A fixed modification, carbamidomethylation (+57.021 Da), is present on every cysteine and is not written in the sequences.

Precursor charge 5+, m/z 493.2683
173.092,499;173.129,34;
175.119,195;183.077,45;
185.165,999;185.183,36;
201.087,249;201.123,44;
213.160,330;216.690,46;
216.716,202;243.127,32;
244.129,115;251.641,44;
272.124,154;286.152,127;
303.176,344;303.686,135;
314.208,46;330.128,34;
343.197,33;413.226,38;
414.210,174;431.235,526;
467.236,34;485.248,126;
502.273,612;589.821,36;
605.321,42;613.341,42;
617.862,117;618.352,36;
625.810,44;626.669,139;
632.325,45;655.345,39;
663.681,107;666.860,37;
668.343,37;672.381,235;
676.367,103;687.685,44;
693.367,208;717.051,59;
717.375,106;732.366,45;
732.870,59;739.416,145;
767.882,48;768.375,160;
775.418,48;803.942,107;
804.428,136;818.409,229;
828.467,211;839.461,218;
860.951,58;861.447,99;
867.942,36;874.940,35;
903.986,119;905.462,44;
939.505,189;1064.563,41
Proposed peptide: IVTAAEAEAEKDRLHGVGIAQQR
Match probability: 0.99
Other possibilities: none
Modified residues: none
Calculated mass: 2461.3037 Da
Mass error: +0.6 ppm
Intensity explained: 76%
Cleavages seen: 15 of 22
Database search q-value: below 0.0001
Protein match: SPFH domain-containing protein (IGS65_006640, A0AAX1K0Y4)
Position in protein: 200-222
Organism: Streptococcus mutans
Neutral mass: 2461.305 Da
Order not fixed by the main ion series: I1-V2, A5-E6, K11-D12, R13-H15, G16-V17, G18-I19
Fragment assignments:
173.092,499 [int TA];173.129,34 [int VT-28];
175.119,195 [y1];183.077,45 [int AE-18];
185.165,999 [a2];185.183,36 [n/a];
201.087,249 [int AE];201.123,44 [int VT];
213.160,330 [b2];216.690,46 [n/a];
216.716,202 [n/a];243.127,32 [y4-17^2];
244.129,115 [int KD];251.641,44 [y4^2];
272.124,154 [int AAE];286.152,127 [y2-17];
303.176,344 [y2];303.686,135 [n/a];
314.208,46 [b3];330.128,34 [int EAE];
343.197,33 [int VTAA];413.226,38 [y3-18];
414.210,174 [y3-17];431.235,526 [y3];
467.236,34 [n/a];485.248,126 [y4-17];
502.273,612 [y4];589.821,36 [n/a];
605.321,42 [n/a];613.341,42 [n/a];
617.862,117 [y11^2];618.352,36 [n/a];
625.810,44 [n/a];626.669,139 [y17^3];
632.325,45 [n/a];655.345,39 [y6-17];
663.681,107 [n/a];666.860,37 [y12-17^2];
668.343,37 [n/a];672.381,235 [y6];
676.367,103 [n/a];687.685,44 [n/a];
693.367,208 [y19^3];717.051,59 [y20^3];
717.375,106 [n/a];732.366,45 [n/a];
732.870,59 [n/a];739.416,145 [y13^2];
767.882,48 [n/a];768.375,160 [n/a];
775.418,48 [n/a];803.942,107 [y14^2];
804.428,136 [n/a];818.409,229 [n/a];
828.467,211 [y8];839.461,218 [y15^2];
860.951,58 [n/a];861.447,99 [n/a];
867.942,36 [n/a];874.940,35 [n/a];
903.986,119 [y16^2];905.462,44 [n/a];
939.505,189 [y17^2];1064.563,41 [n/a]

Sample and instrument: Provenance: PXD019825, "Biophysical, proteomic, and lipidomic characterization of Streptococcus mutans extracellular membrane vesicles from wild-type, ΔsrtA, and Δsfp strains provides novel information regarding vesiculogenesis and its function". Species: Streptococcus mutans serotype C. enzyme=trypsin. Data were collected on Q Exactive HF.